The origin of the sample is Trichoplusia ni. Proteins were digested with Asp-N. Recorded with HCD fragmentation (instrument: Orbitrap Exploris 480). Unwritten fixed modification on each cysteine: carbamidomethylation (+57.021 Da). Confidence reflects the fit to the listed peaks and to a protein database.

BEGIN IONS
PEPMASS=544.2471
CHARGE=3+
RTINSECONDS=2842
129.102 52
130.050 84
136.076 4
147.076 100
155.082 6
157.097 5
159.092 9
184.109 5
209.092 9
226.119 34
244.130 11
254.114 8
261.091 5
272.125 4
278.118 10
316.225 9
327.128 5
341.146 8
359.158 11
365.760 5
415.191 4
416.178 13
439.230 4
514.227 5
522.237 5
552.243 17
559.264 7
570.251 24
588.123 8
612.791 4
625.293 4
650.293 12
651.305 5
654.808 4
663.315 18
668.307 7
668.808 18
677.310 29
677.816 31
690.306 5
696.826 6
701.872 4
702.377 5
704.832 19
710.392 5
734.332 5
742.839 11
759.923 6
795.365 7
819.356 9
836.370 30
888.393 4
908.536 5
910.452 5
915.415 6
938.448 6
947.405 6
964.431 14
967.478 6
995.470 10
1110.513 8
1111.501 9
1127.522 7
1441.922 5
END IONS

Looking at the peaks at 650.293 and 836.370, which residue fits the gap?
Between the peaks lies a gap of 186.077, matching tryptophan (W), for which the residue mass is 186.079.

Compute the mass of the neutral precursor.
1629.719 Da, i.e. (m/z − 1.00728) × 3.

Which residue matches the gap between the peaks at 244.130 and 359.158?
The difference is 115.028, which corresponds to aspartate (D), residue mass 115.027.

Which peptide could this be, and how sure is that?
DKDGPGPQWRSEMQ (confident)

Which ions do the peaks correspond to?
y1 = 147.08 | y1-NH3 = 130.05 | b2-H2O = 226.12 | b12 2+ M+1 = 677.82 | y6 = 836.37 | b12 2+ = 677.31 | b6 = 570.25 | b12-NH3 2+ = 668.81 | b6-H2O = 552.24 | y7 = 964.43 | b4 = 416.18 | y5 = 650.29 | b13 2+ = 742.84 | b2 = 244.13 | b3 = 359.16 | y2 = 278.12 | immonium W = 159.09 | y6-NH3 = 819.36 | b3-H2O = 341.15 | b12-H2O 2+ = 668.31 | int(WRSE) = 559.26 | b8 = 795.37 | y7-NH3 = 947.41 | int(GP) = 155.08 | y8-H2O 2+ = 522.24 | y2-NH3 = 261.09 | int(DGPG) = 327.13 | b11 2+ = 612.79

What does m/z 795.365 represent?
At m/z 795.365: b8, corresponding to the first 8 residues (DKDGPGPQ), charge 1+.

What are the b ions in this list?
b2, b3, b4, b6, b8, b11, b12 and b13.

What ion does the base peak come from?
Peak at m/z 147.076, assigned y1: the last residue (Q), charge 1+.